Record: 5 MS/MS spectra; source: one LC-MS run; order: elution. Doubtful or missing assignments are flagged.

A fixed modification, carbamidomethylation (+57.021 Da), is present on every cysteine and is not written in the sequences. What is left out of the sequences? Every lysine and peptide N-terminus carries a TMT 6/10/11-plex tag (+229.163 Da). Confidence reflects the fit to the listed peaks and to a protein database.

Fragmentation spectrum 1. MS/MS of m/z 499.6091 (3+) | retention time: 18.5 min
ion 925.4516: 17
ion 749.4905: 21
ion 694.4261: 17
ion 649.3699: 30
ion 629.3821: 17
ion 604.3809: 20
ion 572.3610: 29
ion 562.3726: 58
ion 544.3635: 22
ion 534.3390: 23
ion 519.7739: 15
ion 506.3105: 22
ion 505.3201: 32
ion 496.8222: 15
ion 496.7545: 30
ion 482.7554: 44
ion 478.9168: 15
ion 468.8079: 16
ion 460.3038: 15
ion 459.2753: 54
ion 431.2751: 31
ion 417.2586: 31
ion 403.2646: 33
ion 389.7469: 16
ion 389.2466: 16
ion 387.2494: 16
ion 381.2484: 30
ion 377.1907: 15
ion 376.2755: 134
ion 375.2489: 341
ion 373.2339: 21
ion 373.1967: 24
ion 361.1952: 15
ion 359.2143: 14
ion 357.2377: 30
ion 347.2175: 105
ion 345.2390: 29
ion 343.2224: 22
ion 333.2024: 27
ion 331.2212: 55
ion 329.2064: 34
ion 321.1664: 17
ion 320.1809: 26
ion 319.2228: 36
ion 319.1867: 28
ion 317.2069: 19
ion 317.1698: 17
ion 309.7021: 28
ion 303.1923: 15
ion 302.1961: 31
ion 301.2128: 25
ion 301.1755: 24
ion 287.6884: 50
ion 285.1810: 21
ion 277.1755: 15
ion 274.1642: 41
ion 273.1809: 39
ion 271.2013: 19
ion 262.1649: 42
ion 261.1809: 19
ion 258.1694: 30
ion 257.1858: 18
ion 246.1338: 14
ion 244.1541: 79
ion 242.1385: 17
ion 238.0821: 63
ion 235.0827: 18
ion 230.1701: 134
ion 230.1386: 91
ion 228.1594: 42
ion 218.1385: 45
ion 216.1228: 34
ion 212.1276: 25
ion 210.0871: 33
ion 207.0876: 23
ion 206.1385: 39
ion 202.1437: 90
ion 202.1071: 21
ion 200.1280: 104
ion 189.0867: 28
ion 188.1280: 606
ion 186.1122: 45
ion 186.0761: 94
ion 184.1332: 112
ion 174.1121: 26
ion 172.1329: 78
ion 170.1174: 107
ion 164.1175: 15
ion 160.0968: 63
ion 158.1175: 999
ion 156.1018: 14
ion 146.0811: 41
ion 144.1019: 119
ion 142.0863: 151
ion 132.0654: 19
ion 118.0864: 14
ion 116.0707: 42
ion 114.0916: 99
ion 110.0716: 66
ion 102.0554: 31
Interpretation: TQLGED(-18.01)HEK
Match confidence: doubtful
Other contenders: TQLGE(-18.01)DHEK, doubtful
Fragment assignments (best match): 376.2755 y1, 505.3201 y2, 925.4516 y6, 519.7739 y7^2, 331.2212 b1, 459.2753 b2, 572.3610 b3, 629.3821 b4, 496.7545 b7^2, 244.1541 y2-18^2, 361.1952 y4-18^2, 544.3635 a3, 102.0554 immonium E, 110.0716 immonium H, 230.1701 intact tag

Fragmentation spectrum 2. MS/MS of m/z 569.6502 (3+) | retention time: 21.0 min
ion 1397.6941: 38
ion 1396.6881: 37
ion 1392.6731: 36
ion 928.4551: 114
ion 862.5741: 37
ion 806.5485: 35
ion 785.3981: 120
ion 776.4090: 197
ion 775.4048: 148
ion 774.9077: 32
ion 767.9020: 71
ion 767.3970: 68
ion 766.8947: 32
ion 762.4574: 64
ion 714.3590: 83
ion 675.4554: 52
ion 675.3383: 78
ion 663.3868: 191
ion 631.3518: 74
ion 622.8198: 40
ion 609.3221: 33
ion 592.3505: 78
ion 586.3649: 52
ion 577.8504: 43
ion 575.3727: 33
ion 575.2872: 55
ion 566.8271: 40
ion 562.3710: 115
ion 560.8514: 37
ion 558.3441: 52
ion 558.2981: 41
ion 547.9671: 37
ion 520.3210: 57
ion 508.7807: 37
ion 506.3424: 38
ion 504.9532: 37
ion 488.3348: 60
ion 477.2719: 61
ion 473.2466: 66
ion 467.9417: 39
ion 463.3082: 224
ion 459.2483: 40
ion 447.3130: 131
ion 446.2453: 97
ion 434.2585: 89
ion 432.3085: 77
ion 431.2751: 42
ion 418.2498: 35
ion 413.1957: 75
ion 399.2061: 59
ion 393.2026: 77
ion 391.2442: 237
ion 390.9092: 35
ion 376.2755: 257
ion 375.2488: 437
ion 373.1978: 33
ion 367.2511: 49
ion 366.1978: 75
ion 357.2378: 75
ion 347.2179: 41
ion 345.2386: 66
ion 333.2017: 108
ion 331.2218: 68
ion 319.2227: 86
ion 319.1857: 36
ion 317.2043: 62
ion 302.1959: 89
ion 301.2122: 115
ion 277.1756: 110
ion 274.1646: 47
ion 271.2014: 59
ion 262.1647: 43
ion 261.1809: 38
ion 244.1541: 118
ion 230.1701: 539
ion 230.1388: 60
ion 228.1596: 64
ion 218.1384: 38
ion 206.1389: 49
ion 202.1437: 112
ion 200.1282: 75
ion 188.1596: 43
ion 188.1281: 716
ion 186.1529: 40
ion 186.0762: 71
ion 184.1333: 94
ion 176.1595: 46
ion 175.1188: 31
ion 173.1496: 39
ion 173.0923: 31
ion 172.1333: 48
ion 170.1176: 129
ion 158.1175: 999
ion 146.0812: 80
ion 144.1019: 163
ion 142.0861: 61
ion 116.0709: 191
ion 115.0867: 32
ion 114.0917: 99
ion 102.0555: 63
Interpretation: SEERAE(+14.02)VAESK
Match confidence: fairly confident
Calculated monoisotopic mass: 1705.9252 Da; Protein: Tropomyosin beta chain (Tpm2, P58774); Species: Mus musculus
Fragment assignments: 376.2755 y1, 463.3082 y2, 592.3505 y3, 663.3868 y4, 762.4574 y5, 566.8271 y8^2, 631.3518 y9^2, 317.2043 b1, 446.2453 b2, 575.2872 b3, 366.1978 b4^2, 473.2466 b6^2, 558.2981 b8^2, 622.8198 b9^2, 714.3590 b4-17, 785.3981 b5-17, 393.2026 b5-17^2, 928.4551 b6-17, 418.2498 a2, 102.0555 immonium E, 230.1701 intact tag

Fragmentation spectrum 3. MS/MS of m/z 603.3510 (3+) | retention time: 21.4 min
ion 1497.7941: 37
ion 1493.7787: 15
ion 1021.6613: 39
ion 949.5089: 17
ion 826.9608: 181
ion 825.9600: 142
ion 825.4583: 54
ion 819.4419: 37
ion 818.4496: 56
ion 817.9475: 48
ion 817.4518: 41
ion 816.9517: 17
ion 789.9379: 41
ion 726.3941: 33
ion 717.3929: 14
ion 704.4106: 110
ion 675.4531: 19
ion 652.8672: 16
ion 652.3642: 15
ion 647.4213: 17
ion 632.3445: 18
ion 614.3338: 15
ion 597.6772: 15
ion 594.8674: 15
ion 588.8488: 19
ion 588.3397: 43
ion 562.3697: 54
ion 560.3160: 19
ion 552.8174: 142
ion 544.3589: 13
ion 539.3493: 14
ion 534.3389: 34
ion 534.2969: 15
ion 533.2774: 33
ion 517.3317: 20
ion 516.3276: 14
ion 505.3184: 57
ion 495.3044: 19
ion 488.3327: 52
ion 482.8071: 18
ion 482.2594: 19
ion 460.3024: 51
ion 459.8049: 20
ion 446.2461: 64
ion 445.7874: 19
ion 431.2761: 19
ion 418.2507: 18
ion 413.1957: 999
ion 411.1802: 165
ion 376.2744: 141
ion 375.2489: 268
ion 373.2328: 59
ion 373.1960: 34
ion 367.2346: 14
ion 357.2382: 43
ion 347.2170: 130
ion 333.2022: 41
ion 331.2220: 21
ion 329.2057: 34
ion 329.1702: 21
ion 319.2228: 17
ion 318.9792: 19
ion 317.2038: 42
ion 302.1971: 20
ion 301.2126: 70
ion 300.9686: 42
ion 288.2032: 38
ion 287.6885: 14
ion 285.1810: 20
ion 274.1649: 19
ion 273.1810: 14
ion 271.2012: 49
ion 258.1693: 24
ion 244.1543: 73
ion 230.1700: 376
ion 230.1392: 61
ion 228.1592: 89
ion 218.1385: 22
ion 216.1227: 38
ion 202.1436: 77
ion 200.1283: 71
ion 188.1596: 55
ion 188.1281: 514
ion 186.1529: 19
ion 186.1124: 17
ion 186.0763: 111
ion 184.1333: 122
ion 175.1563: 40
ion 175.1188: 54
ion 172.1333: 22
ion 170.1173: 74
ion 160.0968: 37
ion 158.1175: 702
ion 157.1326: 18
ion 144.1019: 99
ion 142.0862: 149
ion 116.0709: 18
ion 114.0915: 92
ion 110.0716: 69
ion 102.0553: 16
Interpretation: SESVKDAQEK
Match confidence: fairly confident
Calculated monoisotopic mass: 1807.0296 Da; Protein: Tropomyosin beta chain (Tpm2, P58774); Species: Mus musculus
Fragment assignments: 376.2744 y1, 505.3184 y2, 704.4106 y4, 819.4419 y5, 588.8488 y6^2, 317.2038 b1, 446.2461 b2, 533.2774 b3, 632.3445 b4, 495.3044 b5^2, 552.8174 b6^2, 588.3397 b7^2, 652.3642 b8^2, 244.1543 y2-18^2, 614.3338 b4-18, 418.2507 a2, 597.6772 p-17^3, 102.0553 immonium E, 230.1700 intact tag, 652.8672 b8^2 13C

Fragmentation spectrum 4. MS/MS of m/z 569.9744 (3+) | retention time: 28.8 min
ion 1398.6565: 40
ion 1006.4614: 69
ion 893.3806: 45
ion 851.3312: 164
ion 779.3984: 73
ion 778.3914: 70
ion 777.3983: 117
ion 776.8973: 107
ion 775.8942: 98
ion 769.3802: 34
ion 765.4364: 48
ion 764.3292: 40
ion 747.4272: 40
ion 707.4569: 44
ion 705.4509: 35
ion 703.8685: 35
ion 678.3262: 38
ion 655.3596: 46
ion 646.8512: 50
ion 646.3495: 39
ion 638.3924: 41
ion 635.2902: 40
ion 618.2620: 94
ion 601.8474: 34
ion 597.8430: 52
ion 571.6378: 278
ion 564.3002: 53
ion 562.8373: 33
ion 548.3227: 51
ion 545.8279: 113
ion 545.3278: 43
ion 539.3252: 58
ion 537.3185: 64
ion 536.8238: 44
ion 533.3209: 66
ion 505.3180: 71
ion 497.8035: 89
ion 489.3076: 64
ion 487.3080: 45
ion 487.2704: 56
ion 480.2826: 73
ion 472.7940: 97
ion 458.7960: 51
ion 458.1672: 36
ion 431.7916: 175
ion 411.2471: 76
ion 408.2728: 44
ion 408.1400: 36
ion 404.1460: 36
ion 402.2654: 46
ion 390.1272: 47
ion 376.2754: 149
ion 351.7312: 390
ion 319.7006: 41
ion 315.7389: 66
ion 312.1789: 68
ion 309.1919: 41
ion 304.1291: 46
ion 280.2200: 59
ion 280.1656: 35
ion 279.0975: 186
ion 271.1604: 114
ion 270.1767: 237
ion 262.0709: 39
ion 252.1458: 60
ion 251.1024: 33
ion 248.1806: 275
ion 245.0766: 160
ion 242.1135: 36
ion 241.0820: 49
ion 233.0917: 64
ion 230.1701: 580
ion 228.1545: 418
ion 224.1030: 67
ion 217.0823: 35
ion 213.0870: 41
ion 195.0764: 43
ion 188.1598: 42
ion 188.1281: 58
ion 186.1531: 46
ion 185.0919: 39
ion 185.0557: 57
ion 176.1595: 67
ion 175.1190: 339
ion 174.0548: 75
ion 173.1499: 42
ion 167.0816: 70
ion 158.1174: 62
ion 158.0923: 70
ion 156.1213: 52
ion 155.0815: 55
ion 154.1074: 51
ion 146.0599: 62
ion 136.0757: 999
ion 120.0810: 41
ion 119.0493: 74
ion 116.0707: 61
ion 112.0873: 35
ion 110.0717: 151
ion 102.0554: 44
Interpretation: KDLEEW(+31.99)NQR
Match confidence: tentative
Fragment assignments: 175.1190 y1, 635.2902 y4, 764.3292 y5, 893.3806 y6, 1006.4614 y7, 351.7312 b2^2, 408.2728 b3^2, 472.7940 b4^2, 537.3185 b5^2, 646.3495 b6^2, 158.0923 y1-17, 618.2620 y4-17, 564.3002 p-17^3, 102.0554 immonium E, 112.0873 immonium R-17, 230.1701 intact tag, 646.8512 b6^2 13C

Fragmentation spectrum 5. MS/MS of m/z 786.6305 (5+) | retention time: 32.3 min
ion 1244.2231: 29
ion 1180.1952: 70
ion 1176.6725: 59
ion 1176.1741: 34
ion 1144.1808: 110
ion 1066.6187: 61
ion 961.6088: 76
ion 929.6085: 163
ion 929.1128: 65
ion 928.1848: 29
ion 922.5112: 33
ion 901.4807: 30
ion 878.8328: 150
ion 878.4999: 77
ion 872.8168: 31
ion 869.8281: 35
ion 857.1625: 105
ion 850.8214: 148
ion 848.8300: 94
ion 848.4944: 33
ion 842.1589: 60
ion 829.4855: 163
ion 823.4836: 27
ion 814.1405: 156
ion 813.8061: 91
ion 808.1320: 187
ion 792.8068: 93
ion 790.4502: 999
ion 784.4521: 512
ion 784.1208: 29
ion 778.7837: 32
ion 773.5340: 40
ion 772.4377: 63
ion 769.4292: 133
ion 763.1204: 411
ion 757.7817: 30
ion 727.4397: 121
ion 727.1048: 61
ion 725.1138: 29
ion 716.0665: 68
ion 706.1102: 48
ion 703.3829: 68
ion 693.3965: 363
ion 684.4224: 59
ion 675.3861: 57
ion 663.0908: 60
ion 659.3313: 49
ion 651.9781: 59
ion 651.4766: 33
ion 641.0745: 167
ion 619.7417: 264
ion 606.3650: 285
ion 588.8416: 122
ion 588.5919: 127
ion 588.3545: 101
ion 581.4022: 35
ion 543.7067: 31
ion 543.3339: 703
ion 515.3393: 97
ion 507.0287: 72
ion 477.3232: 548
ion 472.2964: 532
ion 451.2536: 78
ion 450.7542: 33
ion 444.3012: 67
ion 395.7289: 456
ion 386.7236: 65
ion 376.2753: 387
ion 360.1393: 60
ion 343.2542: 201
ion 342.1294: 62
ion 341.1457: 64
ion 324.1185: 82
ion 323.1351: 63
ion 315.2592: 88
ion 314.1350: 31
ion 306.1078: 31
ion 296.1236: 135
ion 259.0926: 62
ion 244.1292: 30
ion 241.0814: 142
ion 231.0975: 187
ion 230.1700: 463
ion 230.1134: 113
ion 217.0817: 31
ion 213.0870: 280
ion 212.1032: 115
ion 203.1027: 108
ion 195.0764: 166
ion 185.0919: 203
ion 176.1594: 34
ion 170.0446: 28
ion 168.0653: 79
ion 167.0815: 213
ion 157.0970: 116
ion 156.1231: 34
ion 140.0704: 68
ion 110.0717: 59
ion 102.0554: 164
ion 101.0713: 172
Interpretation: KKKPFM(+15.99)LDEEGDAQTEETQPSETK as its M+1 isotope
Match confidence: fairly confident
Calculated monoisotopic mass: 3927.1161 Da; Protein: Eukaryotic translation initiation factor 2 subunit 2 (Eif2s2, Q99L45); Species: Mus musculus
Fragment assignments: 376.2753 y1, 477.3232 y2, 606.3650 y3, 693.3965 y4, 790.4502 y5, 395.7289 y5^2, 651.4766 b3^2, 773.5340 b5^2, 641.0745 b8^3, 727.1048 b10^3, 1176.1741 b12^2, 784.4521 b12^3, 808.1320 b13^3, 850.8214 b14^3, 588.3545 y3-18, 675.3861 y4-18, 772.4377 y5-18, 386.7236 y5-18^2, 901.4807 y6-17, 450.7542 y6-18^2, 296.1236 internal PSE-18, 314.1350 internal PSE, 342.1294 internal TEE-18, 360.1393 internal TEE, 101.0713 immonium Q, 102.0554 immonium E, 230.1700 intact tag, 451.2536 y6-18^2 13C, 651.9781 b3^2 13C, 727.4397 b10^3 13C, 1176.6725 b12^2 13C

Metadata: organism=Mus musculus. Conditions of this sample: strain: C57BL/6 background; material: tibialis anterior muscle; health: mixed: healthy and Duchenne muscular dystrophy models; multiplexed genotypes: wild type, mdx, mdx52 (3 mice each); fraction: IEF fraction 64. The protease here was trypsin. The measurements used Q Exactive as the mass spectrometer and HCD for fragmentation.